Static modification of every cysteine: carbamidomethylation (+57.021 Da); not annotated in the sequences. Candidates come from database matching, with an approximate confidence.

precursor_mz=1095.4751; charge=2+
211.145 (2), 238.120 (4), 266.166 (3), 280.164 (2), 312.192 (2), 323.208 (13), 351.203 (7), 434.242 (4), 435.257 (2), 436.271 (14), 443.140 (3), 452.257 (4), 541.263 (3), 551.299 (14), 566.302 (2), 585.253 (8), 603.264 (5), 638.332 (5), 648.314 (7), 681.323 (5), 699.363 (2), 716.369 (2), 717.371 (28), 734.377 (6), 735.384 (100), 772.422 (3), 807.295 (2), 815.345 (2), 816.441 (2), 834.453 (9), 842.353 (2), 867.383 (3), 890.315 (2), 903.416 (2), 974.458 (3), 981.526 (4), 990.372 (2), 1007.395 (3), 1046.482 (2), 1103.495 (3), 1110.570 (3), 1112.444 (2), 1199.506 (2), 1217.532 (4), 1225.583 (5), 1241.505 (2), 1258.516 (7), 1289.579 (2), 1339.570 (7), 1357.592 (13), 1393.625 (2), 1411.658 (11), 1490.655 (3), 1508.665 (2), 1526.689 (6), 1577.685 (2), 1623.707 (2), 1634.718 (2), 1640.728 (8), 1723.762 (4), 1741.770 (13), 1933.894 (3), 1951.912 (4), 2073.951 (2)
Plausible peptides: {"PDDDLGSSNWEAADLGNEER": "90%"}
PTMs: none; Chemical formula: C89H132N26O39; Calculated monoisotopic mass: 2188.9145 Da; Matched intensity: 6%; Protein's organism: Homo sapiens; Observed mass: 2188.936 Da; Peptide ends: one end was not made by the enzyme; Residues the ladder does not order: P1-D4, S8-N9, A13-R20
Fragment matches:
- b4, 443.140
- y7-NH3, 815.345
- y8, 903.416
- y9, 974.458
- y10, 1103.495
- y11, 1289.579
- y13, 1490.655
- y14, 1577.685
- y15, 1634.718

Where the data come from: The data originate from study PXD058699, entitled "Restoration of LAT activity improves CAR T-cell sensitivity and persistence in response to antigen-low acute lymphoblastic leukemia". Sample: Homo sapiens. Protease for the digest: trypsin. Measured on Q Exactive HF-X. The software merged each recognised isotope cluster into one peak at charge 1.